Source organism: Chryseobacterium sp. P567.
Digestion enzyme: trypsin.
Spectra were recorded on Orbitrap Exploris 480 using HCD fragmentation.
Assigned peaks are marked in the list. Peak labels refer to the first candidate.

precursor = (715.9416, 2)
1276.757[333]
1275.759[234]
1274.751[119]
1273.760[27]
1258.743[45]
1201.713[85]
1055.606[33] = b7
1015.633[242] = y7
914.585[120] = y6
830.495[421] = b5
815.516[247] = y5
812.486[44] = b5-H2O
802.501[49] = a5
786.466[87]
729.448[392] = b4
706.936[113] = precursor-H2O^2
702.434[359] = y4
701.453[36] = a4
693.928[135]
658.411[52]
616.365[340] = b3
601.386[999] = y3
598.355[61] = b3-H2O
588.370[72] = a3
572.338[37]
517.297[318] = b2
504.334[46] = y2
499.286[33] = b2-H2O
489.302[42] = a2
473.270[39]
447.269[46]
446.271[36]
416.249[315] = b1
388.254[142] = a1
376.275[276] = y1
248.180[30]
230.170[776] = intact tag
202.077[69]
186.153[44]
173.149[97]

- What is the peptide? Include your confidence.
  [TMT6plex]-WTVLTPQK[TMT6plex] (0.99)

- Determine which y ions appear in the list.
  y1, y2, y3, y4, y5, y6 and y7.

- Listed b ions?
  b1, b2, b3, b4, b5 and b7.